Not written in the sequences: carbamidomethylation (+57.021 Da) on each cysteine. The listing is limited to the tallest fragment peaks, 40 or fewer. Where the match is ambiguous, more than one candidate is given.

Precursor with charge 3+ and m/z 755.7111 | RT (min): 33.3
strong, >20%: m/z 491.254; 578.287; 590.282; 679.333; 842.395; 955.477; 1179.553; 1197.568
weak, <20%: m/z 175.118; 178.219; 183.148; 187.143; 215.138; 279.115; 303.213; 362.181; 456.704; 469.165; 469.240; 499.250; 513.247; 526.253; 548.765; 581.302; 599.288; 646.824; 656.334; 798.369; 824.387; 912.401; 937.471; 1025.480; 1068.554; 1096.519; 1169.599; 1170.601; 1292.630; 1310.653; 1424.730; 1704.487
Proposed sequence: KDSIHTDDLATIIYTSGTTGR (secure)
Modifications: none | Calculated monoisotopic mass: 2264.1285 Da | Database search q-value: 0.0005 | Species: Flavobacterium johnsoniae | Precursor neutral mass: 2264.111 Da
Interpreted peaks: 175.118 [y1] | 187.143 [internal TI-28] | 215.138 [internal TI] | 456.704 [b8^2] | 469.165 [internal HTDD] | 469.240 [y9-18^2] | 491.254 [y5] | 513.247 [b9^2] | 548.765 [b10^2] | 578.287 [y6] | 581.302 [b5] | 590.282 [b11-18^2] | 599.288 [b11^2] | 646.824 [b12-18^2] | 679.333 [y7] | 824.387 [y8-18] | 842.395 [y8] | 912.401 [b8] | 937.471 [y9-18] | 955.477 [y9] | 1025.480 [b9] | 1068.554 [y10] | 1096.519 [b10] | 1169.599 [y11] | 1170.601 [y11 iso1] | 1179.553 [b11-18] | 1197.568 [b11] | 1292.630 [b12-18] | 1310.653 [b12]

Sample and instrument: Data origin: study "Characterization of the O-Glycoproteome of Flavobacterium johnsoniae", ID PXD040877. The specimen is from Flavobacterium johnsoniae UW101. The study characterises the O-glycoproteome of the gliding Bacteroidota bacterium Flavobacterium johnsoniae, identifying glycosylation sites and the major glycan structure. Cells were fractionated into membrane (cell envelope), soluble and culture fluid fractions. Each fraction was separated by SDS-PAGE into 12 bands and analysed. Recorded for this sample: strain: UW101; material: soluble fraction; extract: SDS-PAGE gel bands, trypsin digest. Protein cleavage by trypsin. Instrument of acquisition: Orbitrap Fusion Lumos.